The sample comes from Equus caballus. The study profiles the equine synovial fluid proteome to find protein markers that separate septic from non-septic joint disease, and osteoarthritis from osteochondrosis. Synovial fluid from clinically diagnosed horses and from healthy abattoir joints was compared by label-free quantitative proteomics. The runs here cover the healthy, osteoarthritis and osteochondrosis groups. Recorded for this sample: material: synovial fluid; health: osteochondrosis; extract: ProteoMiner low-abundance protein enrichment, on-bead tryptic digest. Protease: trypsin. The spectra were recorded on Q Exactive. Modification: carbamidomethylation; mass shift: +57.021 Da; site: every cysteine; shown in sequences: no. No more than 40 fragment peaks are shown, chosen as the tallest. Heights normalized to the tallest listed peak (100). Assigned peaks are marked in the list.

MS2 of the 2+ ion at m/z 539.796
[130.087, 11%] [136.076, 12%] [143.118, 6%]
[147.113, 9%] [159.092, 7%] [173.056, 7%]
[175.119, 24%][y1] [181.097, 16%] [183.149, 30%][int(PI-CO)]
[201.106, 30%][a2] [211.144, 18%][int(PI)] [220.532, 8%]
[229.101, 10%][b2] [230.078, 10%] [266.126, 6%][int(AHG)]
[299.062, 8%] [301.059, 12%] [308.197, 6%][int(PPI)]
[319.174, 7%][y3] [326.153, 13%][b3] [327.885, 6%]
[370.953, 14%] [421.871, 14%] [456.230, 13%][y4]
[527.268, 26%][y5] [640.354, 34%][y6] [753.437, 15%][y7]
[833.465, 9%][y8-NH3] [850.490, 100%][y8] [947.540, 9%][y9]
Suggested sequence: MPPIIAHGSR, near certain
Modifications: none; Formula: C47H79N15O12S; Backbone bonds with an ion: 8 of 9; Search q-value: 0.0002